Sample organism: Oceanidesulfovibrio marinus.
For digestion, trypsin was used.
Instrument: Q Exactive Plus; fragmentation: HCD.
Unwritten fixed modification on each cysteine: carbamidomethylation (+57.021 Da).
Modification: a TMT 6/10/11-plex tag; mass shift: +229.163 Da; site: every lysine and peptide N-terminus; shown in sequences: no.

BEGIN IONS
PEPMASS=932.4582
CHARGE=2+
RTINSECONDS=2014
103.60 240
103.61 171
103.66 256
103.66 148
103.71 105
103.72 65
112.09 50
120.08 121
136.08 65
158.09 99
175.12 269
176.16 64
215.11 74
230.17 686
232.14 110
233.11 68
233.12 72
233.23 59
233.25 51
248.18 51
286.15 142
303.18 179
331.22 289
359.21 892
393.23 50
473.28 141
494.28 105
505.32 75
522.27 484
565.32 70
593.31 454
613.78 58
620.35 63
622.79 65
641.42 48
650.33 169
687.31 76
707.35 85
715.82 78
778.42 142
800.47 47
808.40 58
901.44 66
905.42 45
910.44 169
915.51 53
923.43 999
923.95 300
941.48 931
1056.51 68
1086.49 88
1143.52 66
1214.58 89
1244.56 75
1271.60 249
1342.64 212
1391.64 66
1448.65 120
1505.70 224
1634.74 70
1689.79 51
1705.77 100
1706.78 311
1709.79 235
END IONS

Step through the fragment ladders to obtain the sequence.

The 2+ precursor at m/z 932.4582 corresponds to a neutral mass of 1862.902 Da.

y series, C-terminal end first, starting from the mass of water plus a proton (19.018):
y1 175.12: +156.10 = R
y2 232.14: +57.02 = G
y3 303.18: +71.04 = A
y5 473.28: +170.10 = tentatively A + V, or G + L/I, order unknown
y6 620.35: +147.07 = F
y8 778.42: +158.07 = tentatively A + S, or G + T, order unknown
y9 941.48: +163.06 = Y
y10 1056.51: +115.03 = D
y12 1214.58: +158.07 = tentatively A + S, or G + T, order unknown
y13 1271.60: +57.02 = G
y14 1342.64: +71.04 = A
y15 1505.70: +163.06 = Y
MH+ exceeds the last y ion by 358.21, corresponding to E with the terminal +229.16

b ladder from the N-terminus, baseline proton = 1.007:
b1 359.21: +358.20 = E with the terminal +229.16
b2 522.27: +163.06 = Y
b3 593.31: +71.04 = A
b4 650.33: +57.02 = G
b5 707.35: +57.02 = G
b6 808.40: +101.05 = T
b7 923.43: +115.03 = D
b8 1086.49: +163.06 = Y
b9 1143.52: +57.03 = G
b10 1244.56: +101.04 = T
b11 1391.64: +147.08 = F
b12 1448.65: +57.01 = G
b? 1689.79: +241.14 = tentatively L/I + Q, order unknown
From the final b ion to the whole peptide (MH+ minus water): 156.11 = R

Given the precursor mass, the b ion at 1448.65 and the y ion at 303.18 break bonds that are 113.09 apart: L/I

It matches EYAGGTDYGTFGIAGR, which is 1862.900 Da by calculation. Caveat: nothing in these steps tells L from I.

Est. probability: 0.99
Fragment annotation:
- y1, 175.12
- y2, 232.14
- y3, 303.18
- y5, 473.28
- y6, 620.35
- y8, 778.42
- y9, 941.48
- y10, 1056.51
- y12, 1214.58
- y13, 1271.60
- y14, 1342.64
- y15, 1505.70
- b1, 359.21
- b2, 522.27
- b3, 593.31
- b4, 650.33
- b5, 707.35
- b6, 808.40
- b7, 923.43
- b8, 1086.49
- b9, 1143.52
- b10, 1244.56
- b11, 1391.64
- b12, 1448.65
- b15, 1689.79
- y1-NH3, 158.09
- y2-NH3, 215.11
- y3-NH3, 286.15
- b7-H2O, 905.42
- a1, 331.22
- a2, 494.28
- a3, 565.32
- imm. R-NH3, 112.09
- imm. F, 120.08
- imm. Y, 136.08
- cleaved tag, 230.17